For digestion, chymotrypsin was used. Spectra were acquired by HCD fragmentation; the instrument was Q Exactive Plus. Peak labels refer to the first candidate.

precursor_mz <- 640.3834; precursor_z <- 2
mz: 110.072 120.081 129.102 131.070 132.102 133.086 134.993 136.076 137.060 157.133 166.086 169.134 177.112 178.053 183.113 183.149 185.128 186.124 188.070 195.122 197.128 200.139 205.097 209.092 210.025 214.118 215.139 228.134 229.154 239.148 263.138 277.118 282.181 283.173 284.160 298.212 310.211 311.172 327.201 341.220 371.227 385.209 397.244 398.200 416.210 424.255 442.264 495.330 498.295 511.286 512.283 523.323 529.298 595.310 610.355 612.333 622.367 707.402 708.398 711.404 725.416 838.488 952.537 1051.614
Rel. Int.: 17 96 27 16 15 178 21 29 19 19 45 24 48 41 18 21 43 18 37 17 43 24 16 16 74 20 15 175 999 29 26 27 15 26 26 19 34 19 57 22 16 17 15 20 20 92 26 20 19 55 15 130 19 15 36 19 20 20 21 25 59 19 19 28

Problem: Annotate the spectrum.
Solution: y1 at 132.102 | y2 at 229.154 | b2 at 228.134 | b3 at 341.220 | b4 at 442.264 | b5 at 529.298 | b7 at 725.416 | b9 at 952.537 | b10 at 1051.614 | y3-H2O at 310.211 | b4-H2O at 424.255 | b5-H2O at 511.286 | b7-H2O at 707.402 | b7-NH3 at 708.398 | a2 at 200.139 | int PV-CO at 169.134 | int NV-CO at 186.124 | int PV at 197.128 | int NV at 214.118 | int IT at 215.139 | int SPV at 284.160 | int NVP at 311.172 | int VIN at 327.201 | int TSPV at 385.209 | int SPVI at 397.244 | int NITS at 416.210 | int PVINV at 523.323

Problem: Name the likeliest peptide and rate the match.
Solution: INITSPVINVPL 99%

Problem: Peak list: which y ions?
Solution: y1 and y2.

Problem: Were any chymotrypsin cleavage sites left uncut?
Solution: No missed sites.

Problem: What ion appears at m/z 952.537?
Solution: m/z 952.537 is identified as b9, representing the first 9 residues (INITSPVIN), charge 1+.

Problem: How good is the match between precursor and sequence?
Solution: The calculated m/z equals 640.3846; accordingly, the error equals -1.9 ppm.